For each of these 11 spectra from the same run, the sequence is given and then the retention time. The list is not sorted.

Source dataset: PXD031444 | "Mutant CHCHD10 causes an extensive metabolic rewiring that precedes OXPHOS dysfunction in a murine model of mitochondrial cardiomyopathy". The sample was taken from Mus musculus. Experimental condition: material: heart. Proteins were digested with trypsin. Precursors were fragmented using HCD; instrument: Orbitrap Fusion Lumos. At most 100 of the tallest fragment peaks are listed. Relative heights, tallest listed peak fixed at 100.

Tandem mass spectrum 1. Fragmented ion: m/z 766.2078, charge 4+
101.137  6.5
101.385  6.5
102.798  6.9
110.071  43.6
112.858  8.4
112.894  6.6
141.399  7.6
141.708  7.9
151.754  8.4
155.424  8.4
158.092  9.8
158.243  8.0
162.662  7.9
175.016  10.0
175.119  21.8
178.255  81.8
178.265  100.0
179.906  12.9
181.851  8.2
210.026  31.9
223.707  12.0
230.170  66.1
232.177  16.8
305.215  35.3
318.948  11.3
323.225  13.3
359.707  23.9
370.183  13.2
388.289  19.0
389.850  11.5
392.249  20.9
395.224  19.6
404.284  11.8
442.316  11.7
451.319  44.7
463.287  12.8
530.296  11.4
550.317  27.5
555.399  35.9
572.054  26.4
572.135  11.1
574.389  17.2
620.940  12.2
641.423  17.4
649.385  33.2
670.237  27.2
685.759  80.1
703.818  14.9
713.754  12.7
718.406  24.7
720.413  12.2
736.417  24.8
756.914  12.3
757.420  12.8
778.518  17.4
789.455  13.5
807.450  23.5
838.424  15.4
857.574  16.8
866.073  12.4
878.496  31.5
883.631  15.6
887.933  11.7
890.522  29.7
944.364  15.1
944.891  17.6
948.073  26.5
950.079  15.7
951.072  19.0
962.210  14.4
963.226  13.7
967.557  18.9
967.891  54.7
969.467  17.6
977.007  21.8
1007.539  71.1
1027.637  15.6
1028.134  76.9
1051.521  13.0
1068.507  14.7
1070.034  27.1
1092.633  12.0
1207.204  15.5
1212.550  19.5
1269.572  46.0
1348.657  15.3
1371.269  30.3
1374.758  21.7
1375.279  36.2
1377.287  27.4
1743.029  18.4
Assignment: (+304.21)-SASVSAAEPEDK(+304.21)GDIIK(+304.21)K(+304.21) - 0.99
Matched peaks: {"y1+": 451.32, "y2+": 883.63, "y2++": 442.32, "y4++": 555.40, "y6++": 641.42, "y7++": 857.57, "y7+++": 572.05, "y10++": 1028.13, "y10+++": 685.76, "y14++": 1207.20, "b1+": 392.25, "b2+": 463.29, "b3+": 550.32, "b4+": 649.39, "b5+": 736.42, "b6+": 807.45, "b7+": 878.50, "b8+": 1007.54, "b11+": 1348.66, "b14++": 977.01, "b5-H2O+": 718.41, "b6-H2O+": 789.46, "cleaved tag": 305.22}
tR = 48.1 min

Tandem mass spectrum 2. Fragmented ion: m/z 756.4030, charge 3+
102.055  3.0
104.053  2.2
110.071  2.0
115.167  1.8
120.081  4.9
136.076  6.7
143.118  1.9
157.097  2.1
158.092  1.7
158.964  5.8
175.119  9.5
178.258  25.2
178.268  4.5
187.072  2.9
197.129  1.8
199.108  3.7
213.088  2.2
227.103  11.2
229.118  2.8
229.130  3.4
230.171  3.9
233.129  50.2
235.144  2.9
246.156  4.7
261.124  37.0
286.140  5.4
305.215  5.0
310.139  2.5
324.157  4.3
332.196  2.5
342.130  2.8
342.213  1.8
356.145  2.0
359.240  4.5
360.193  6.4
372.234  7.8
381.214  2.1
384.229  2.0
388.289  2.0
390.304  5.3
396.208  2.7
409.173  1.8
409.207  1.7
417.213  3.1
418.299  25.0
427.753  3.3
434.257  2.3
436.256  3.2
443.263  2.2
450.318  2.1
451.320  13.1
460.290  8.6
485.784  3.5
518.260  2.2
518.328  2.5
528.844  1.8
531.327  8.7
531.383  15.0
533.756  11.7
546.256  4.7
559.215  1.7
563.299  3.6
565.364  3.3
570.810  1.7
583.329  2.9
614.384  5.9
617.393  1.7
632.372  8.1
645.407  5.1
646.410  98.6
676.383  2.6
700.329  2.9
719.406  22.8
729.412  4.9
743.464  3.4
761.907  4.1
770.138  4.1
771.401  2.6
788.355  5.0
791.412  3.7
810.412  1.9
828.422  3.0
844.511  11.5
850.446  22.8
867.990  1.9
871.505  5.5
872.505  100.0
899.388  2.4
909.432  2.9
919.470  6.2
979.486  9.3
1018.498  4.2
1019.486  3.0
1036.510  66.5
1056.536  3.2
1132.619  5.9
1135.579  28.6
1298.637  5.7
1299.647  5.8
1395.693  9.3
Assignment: (+304.21)-LLDPEPYVGEMSTATLAR - 0.99
Matched peaks: {"y1+": 175.12, "y2+": 246.16, "y3+": 359.24, "y4+": 460.29, "y5+": 531.33, "y6+": 632.37, "y7+": 719.41, "y8+": 850.45, "y9+": 979.49, "y10+": 1036.51, "y11+": 1135.58, "y12+": 1298.64, "y13+": 1395.69, "b1+": 418.30, "b2+": 531.38, "b3+": 646.41, "b4+": 743.46, "b5+": 872.51, "b7+": 1132.62, "y1-NH3+": 158.09, "y2-NH3+": 229.13, "y3-NH3+": 342.21, "y4-NH3+": 443.26, "y8-NH3++": 417.21, "y10-H2O+": 1018.50, "y10-NH3+": 1019.49, "a1+": 390.30, "a5+": 844.51, "int. VG": 157.10, "int. GE": 187.07, "int. PE-CO": 199.11, "int. DP": 213.09, "int. PE": 227.10, "int. LD": 229.12, "int. PY-CO": 233.13, "int. PY": 261.12, "int. VGE": 286.14, "int. PEP": 324.16, "int. DPE": 342.13, "int. PYV": 360.19, "int. PYVGE": 546.26, "Imm-E": 102.06, "Imm-M": 104.05, "Imm-Y": 136.08, "cleaved tag": 305.22, "y12+ M+1": 1299.65}
tR = 88.9 min

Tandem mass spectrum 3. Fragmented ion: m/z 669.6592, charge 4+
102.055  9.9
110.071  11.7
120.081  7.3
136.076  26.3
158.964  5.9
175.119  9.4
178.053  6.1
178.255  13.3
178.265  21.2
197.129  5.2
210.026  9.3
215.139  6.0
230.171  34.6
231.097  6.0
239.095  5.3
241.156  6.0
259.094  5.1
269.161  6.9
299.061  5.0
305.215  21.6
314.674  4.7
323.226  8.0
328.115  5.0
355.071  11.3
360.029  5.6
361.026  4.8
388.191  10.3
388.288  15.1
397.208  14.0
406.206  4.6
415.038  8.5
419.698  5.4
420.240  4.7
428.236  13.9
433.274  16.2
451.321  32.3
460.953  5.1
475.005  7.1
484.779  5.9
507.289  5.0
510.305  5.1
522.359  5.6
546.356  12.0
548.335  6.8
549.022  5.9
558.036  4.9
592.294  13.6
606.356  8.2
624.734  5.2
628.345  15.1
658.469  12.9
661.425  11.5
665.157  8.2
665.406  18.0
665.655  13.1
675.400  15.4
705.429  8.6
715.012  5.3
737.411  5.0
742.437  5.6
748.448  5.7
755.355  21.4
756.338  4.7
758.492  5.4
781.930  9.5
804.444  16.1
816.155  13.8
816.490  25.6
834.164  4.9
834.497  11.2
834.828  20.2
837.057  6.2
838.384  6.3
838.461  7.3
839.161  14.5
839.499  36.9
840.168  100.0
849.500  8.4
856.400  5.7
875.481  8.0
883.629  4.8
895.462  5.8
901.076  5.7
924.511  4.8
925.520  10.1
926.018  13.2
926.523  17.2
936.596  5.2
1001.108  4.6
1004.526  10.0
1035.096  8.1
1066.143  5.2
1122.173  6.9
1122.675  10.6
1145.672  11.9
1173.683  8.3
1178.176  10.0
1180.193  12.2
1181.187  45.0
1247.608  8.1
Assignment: (+304.21)-QLEEAENELK(+304.21)K(+304.21)K(+304.21) - 0.99
Matched peaks: {"y1+": 451.32, "y2+": 883.63, "y3++": 658.47, "y4++": 715.01, "y6+++": 558.04, "y7++": 901.08, "y8++": 936.60, "y8+++": 624.73, "y9++": 1001.11, "y11++": 1122.17, "y11+++": 748.45, "b1+": 433.27, "b2+": 546.36, "b3+": 675.40, "b4+": 804.44, "b5+": 875.48, "b6+": 1004.53, "b8+": 1247.61, "b11+++": 742.44, "p-H2O++++": 665.16, "p-NH3++++": 665.41, "Imm-E": 102.06, "cleaved tag": 305.22, "p-NH3++++ M+1": 665.66, "y11++ M+1": 1122.68}
tR = 56.7 min

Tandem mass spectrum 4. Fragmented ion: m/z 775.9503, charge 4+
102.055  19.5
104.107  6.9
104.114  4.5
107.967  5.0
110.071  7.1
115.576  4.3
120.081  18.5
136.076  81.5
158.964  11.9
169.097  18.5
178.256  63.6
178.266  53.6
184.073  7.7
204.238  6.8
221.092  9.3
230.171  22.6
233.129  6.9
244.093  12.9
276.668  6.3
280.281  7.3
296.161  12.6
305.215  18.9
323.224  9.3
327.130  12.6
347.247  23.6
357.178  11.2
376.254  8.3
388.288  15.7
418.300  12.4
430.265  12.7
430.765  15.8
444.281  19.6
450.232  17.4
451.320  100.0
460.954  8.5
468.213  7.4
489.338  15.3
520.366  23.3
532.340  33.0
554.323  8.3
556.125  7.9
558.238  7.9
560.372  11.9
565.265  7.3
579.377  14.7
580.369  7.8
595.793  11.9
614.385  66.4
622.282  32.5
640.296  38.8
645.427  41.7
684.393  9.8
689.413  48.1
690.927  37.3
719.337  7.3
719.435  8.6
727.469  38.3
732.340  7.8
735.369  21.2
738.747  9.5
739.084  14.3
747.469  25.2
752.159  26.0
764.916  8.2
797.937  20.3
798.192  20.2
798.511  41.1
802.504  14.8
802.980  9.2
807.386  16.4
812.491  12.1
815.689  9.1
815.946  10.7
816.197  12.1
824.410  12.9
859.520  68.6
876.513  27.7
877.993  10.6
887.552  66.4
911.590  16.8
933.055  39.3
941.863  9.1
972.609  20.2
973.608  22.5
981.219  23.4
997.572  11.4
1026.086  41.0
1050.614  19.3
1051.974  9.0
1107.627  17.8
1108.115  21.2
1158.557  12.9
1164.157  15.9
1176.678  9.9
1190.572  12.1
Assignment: (+304.21)-LNLELYGELEELPEDK(+304.21)RK(+304.21) - 0.99
Matched peaks: {"y1+": 451.32, "y3++": 520.37, "y3+++": 347.25, "y6++": 690.93, "y6+++": 460.95, "y7++": 747.47, "y9++": 876.51, "y10++": 933.06, "y11++": 997.57, "y12++": 1026.09, "y12+++": 684.39, "y13+++": 738.75, "y14++": 1164.16, "b1+": 418.30, "b2+": 532.34, "b3+": 645.43, "b5+": 887.55, "b6+": 1050.61, "b7+": 1107.63, "y8-H2O++": 802.98, "int. NLE": 357.18, "Imm-E": 102.06, "Imm-Y": 136.08, "cleaved tag": 305.22, "y13+++ M+1": 739.08}
tR = 83.5 min

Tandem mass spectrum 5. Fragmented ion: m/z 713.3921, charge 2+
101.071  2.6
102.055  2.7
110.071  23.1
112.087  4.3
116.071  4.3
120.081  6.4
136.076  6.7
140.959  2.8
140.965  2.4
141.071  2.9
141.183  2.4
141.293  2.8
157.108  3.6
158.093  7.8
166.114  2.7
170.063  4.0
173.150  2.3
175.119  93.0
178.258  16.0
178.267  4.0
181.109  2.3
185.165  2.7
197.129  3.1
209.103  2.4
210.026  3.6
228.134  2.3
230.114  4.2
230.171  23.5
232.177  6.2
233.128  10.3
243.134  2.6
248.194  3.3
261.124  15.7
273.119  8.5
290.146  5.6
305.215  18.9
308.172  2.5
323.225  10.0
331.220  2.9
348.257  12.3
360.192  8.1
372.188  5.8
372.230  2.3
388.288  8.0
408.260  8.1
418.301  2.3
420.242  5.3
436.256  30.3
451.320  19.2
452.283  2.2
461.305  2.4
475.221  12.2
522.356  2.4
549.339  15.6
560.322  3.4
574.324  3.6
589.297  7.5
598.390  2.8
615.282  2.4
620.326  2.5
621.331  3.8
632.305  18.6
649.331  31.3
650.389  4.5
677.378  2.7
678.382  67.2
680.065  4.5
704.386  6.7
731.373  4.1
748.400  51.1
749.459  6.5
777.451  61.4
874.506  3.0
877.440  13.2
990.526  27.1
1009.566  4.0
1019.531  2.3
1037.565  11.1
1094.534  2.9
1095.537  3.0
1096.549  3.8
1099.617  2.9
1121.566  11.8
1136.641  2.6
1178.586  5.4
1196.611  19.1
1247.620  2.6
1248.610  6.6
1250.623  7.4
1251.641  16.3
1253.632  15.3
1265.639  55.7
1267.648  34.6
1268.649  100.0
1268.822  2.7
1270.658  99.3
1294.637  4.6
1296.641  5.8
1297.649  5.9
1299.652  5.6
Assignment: (+304.21)-MLEVPYVDR - 0.99
Matched peaks: {"y1+": 175.12, "y2+": 290.15, "y5+": 649.33, "y6+": 748.40, "y7+": 877.44, "y8+": 990.53, "b1+": 436.26, "b2+": 549.34, "b3+": 678.38, "b4+": 777.45, "b5+": 874.51, "b6+": 1037.57, "b7+": 1136.64, "y1-H2O+": 157.11, "y1-NH3+": 158.09, "y2-NH3+": 273.12, "y3-NH3+": 372.19, "y5-NH3+": 632.31, "y6-NH3+": 731.37, "a1+": 408.26, "a3+": 650.39, "a4+": 749.46, "a6+": 1009.57, "p-H2O++": 704.39, "int. VP": 197.13, "int. PY-CO": 233.13, "int. LE": 243.13, "int. PY": 261.12, "int. VPY": 360.19, "int. PYVD": 475.22, "Imm-E": 102.06, "Imm-R-NH3": 112.09, "Imm-Y": 136.08, "cleaved tag": 305.22}
tR = 66.0 min

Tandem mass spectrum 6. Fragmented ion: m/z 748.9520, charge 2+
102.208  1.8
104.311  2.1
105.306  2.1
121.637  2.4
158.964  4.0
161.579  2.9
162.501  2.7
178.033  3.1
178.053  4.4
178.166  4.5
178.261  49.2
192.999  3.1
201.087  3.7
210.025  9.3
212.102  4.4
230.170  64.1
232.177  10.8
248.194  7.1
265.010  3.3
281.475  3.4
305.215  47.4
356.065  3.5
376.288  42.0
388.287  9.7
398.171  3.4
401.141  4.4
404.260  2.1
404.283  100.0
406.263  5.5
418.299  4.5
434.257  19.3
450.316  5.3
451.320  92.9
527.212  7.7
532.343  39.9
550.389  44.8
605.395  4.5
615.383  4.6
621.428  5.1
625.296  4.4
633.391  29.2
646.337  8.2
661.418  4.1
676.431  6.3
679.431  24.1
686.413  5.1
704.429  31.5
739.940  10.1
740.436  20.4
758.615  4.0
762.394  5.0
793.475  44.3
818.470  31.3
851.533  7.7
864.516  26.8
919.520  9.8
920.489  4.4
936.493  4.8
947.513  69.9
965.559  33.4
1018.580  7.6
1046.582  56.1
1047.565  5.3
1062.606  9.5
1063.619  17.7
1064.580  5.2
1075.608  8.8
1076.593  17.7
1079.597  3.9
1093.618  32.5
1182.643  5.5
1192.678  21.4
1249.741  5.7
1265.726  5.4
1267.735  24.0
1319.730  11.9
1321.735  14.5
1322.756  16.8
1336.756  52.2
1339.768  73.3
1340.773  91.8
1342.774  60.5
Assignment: (+304.21)-VQTANEVK(+304.21) - 0.99
Matched peaks: {"y1+": 451.32, "y2+": 550.39, "y3+": 679.43, "y4+": 793.48, "y5+": 864.52, "y6+": 965.56, "y7+": 1093.62, "b1+": 404.28, "b2+": 532.34, "b3+": 633.39, "b4+": 704.43, "b5+": 818.47, "b6+": 947.51, "b7+": 1046.58, "y3-H2O+": 661.42, "y7-H2O+": 1075.61, "y7-NH3+": 1076.59, "b3-H2O+": 615.38, "b4-H2O+": 686.41, "a1+": 376.29, "a3+": 605.40, "a4+": 676.43, "a6+": 919.52, "a7+": 1018.58, "p-H2O++": 739.94, "p-NH3++": 740.44, "cleaved tag": 305.22}
tR = 29.0 min

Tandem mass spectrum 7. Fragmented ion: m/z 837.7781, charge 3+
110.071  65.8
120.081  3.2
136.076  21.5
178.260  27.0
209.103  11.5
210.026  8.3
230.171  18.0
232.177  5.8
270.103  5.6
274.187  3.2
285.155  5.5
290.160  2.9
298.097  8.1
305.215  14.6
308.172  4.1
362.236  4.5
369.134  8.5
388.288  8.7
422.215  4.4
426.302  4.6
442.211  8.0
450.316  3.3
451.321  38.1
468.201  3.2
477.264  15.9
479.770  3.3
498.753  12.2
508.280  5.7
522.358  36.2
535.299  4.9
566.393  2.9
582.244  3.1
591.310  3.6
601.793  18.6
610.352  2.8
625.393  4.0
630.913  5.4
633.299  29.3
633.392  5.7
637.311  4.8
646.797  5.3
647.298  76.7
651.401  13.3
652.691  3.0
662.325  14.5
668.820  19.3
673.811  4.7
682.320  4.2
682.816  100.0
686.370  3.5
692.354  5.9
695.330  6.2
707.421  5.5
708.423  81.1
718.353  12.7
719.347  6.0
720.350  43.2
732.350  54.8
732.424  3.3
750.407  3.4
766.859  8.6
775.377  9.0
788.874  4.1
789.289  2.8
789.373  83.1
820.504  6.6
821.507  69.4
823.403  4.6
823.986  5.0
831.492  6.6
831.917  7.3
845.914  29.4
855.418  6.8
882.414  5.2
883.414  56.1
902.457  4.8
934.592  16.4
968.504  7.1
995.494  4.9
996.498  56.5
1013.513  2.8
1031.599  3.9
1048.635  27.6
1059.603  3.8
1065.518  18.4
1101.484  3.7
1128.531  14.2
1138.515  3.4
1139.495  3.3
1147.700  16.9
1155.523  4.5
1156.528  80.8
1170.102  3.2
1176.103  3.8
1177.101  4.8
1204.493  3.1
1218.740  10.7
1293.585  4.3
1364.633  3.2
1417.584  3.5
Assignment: (+304.21)-GDGGEYLC(+57.02)HAVNIIGEAK(+304.21) - 0.99
Matched peaks: {"y1+": 451.32, "y2+": 522.36, "y3+": 651.40, "y4+": 708.42, "y5+": 821.51, "y6+": 934.59, "y7+": 1048.64, "y8+": 1147.70, "y9+": 1218.74, "b1+": 362.24, "b2+": 477.26, "b4+": 591.31, "b5+": 720.35, "b6+": 883.41, "b7+": 996.50, "b8+": 1156.53, "b9+": 1293.59, "b9++": 647.30, "b10+": 1364.63, "b10++": 682.82, "b11++": 732.35, "b12++": 789.37, "b13++": 845.91, "b14++": 902.46, "b16++": 995.49, "y3-H2O+": 633.39, "y7-NH3+": 1031.60, "b8-H2O+": 1138.52, "b10-H2O++": 673.81, "a5+": 692.35, "a6+": 855.42, "a7+": 968.50, "a8+": 1128.53, "int. HA": 209.10, "int. C(+57.02)H-CO": 270.10, "int. AVN": 285.16, "int. C(+57.02)H": 298.10, "int. HAV": 308.17, "int. C(+57.02)HA": 369.13, "int. HAVN": 422.22, "int. C(+57.02)HAV": 468.20, "Imm-H": 110.07, "Imm-Y": 136.08, "cleaved tag": 305.22}
tR = 73.4 min

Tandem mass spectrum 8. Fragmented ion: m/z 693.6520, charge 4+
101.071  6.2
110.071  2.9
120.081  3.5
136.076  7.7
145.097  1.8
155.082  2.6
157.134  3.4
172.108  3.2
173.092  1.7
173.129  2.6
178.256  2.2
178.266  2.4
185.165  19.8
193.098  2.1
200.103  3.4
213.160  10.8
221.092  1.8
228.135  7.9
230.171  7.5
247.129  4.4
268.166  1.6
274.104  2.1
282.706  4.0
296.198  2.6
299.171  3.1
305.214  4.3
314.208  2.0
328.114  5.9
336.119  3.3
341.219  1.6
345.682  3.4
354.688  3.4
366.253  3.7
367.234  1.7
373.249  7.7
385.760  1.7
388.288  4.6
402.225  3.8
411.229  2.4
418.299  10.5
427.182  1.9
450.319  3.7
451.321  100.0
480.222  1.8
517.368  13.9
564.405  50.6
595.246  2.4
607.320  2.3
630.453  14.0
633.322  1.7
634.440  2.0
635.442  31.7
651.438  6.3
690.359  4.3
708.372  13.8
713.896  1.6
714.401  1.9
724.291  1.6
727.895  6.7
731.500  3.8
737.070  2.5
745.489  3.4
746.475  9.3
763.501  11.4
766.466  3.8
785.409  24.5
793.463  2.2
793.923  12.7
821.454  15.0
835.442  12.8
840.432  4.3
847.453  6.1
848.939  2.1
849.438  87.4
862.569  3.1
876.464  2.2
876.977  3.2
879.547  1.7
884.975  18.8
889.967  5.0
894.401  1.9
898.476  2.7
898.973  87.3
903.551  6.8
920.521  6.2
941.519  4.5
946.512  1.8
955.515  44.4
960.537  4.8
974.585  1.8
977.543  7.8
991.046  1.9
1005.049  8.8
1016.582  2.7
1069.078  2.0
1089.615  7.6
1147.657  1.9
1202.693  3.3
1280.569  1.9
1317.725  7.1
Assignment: (+304.21)-IVITGDADIDHDQVLVQAIK(+304.21) - 0.99
Matched peaks: {"y1+": 451.32, "y2+": 564.41, "y2++": 282.71, "y3+": 635.44, "y4+": 763.50, "y5+": 862.57, "b1+": 418.30, "b2+": 517.37, "b3+": 630.45, "b4+": 731.50, "b6+": 903.55, "b7+": 974.59, "b8+": 1089.62, "b9+": 1202.69, "b10+": 1317.73, "b11++": 727.90, "b12++": 785.41, "b13++": 849.44, "b14++": 898.97, "b15++": 955.52, "b16++": 1005.05, "b17++": 1069.08, "y4-H2O+": 745.49, "y4-NH3+": 746.48, "b13-H2O++": 840.43, "b14-H2O++": 889.97, "b15-H2O++": 946.51, "int. QA-CO": 172.11, "int. VI-CO": 185.17, "int. QA": 200.10, "int. VI": 213.16, "int. QV": 228.14, "int. TGD": 274.10, "int. VIT-H2O": 296.20, "int. VQA": 299.17, "int. VIT": 314.21, "int. QVL": 341.22, "int. HDQV": 480.22, "Imm-Q": 101.07, "Imm-H": 110.07, "cleaved tag": 305.21}
tR = 82.4 min

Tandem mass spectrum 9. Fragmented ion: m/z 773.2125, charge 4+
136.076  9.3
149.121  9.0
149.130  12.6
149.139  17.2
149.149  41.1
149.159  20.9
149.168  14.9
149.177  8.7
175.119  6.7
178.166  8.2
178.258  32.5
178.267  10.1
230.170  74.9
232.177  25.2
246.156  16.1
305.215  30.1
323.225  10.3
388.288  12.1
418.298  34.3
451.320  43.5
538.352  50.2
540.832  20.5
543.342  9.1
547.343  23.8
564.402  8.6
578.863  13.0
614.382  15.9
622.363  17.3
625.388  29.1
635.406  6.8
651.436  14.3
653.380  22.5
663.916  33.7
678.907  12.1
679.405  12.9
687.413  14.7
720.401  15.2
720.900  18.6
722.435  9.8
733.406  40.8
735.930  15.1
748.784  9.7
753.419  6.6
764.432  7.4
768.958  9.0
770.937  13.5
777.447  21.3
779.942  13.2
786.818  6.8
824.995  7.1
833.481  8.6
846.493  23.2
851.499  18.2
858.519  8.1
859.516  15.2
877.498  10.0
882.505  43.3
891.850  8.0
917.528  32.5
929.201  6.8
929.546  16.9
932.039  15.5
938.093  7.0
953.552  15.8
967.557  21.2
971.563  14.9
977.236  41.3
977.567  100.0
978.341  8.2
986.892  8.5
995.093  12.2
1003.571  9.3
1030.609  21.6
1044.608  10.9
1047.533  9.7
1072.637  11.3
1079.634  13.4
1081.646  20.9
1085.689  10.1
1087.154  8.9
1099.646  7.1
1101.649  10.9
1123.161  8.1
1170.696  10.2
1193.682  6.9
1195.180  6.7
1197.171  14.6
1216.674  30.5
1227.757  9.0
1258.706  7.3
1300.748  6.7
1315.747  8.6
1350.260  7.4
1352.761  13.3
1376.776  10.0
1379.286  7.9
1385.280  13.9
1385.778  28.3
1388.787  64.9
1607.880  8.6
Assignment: (+304.21)-LEGELALADK(+304.21)DVAAK(+304.21)DSK(+304.21) - 0.99
Matched peaks: {"y1+": 451.32, "y2+": 538.35, "y3+": 653.38, "y4+": 1085.69, "y4++": 543.34, "y5++": 578.86, "y6+": 1227.76, "y6++": 614.38, "y7++": 663.92, "y9+++": 625.39, "y10++": 995.09, "y11+++": 687.41, "y12++": 1087.15, "y13+++": 748.78, "b1+": 418.30, "b2+": 547.34, "b4+": 733.41, "b5+": 846.49, "b6+": 917.53, "b7+": 1030.61, "b8+": 1101.65, "b9+": 1216.67, "b10++": 825.00, "b11++": 882.51, "b12++": 932.04, "b13++": 967.56, "b16+++": 851.50, "y14-NH3++": 1170.70, "p-NH3++++": 768.96, "cleaved tag": 305.22}
tR = 68.4 min

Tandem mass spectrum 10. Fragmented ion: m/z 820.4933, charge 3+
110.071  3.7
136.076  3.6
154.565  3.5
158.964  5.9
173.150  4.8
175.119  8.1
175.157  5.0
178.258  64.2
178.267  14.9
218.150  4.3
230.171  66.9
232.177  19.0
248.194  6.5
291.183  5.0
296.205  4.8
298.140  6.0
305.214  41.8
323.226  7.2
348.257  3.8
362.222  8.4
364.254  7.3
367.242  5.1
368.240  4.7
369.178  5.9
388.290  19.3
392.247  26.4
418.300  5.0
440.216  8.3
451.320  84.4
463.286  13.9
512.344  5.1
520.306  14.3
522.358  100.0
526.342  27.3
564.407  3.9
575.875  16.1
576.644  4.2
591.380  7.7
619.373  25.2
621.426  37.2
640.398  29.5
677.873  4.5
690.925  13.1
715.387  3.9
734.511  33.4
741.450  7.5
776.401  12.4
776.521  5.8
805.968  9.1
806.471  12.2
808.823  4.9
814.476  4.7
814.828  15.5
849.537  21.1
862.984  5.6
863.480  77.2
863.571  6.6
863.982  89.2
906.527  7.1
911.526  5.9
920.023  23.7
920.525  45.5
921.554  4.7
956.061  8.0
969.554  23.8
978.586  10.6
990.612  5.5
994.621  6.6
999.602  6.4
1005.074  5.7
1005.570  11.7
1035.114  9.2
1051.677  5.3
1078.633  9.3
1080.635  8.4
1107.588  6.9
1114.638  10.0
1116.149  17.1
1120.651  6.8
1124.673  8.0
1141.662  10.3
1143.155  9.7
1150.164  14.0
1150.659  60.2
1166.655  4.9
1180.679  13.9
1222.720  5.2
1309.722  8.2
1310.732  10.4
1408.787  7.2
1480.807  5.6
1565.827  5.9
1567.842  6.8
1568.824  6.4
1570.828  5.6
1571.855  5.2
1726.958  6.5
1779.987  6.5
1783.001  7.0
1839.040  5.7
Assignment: (+304.21)-SAGVK(+304.21)VETTEDLVAK(+304.21) - 0.99
Matched peaks: {"y1+": 451.32, "y2+": 522.36, "y3+": 621.43, "y4+": 734.51, "y5+": 849.54, "y6+": 978.59, "y8+": 1180.68, "y9+": 1309.72, "y10+": 1408.79, "b1+": 392.25, "b2+": 463.29, "b3+": 520.31, "b4+": 619.37, "b5+": 1051.68, "b5++": 526.34, "b6++": 575.88, "b7++": 640.40, "b8++": 690.93, "b9++": 741.45, "b10++": 805.97, "b11++": 863.48, "b12+": 1839.04, "b12++": 920.02, "b13++": 969.55, "b14++": 1005.07, "a1+": 364.25, "a4+": 591.38, "cleaved tag": 305.21, "b10++ M+1": 806.47, "b11++ M+1": 863.98, "b12++ M+1": 920.53, "b14++ M+1": 1005.57, "y9+ M+1": 1310.73}
tR = 55.6 min

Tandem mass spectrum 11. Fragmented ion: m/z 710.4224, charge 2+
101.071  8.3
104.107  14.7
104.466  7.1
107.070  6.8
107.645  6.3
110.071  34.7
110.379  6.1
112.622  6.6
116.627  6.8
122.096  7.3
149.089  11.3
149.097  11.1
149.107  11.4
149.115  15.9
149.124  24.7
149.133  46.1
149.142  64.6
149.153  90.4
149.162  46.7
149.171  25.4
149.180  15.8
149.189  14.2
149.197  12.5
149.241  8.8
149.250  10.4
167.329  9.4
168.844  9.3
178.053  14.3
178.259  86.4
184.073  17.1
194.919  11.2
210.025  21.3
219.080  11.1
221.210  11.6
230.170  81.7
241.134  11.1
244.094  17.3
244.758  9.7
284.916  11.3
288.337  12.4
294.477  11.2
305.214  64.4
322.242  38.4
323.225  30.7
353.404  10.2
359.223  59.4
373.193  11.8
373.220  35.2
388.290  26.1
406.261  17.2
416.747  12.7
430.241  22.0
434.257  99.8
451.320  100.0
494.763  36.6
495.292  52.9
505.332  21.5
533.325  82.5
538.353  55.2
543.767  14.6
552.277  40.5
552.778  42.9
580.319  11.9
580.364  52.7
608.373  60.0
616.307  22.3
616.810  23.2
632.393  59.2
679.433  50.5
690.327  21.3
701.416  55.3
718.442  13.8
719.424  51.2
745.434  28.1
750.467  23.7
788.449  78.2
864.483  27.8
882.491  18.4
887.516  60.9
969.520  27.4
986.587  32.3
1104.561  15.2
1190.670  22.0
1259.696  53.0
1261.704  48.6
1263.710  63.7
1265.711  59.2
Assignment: (+304.21)-EVVSYSK(+304.21) - 0.99
Matched peaks: {"y1+": 451.32, "y2+": 538.35, "y3+": 701.42, "y4+": 788.45, "y5+": 887.52, "y6+": 986.59, "b1+": 434.26, "b2+": 533.33, "b3+": 632.39, "b4+": 719.42, "b5+": 882.49, "b6+": 969.52, "b5-H2O+": 864.48, "a1+": 406.26, "a2+": 505.33, "cleaved tag": 305.21}
tR = 36.8 min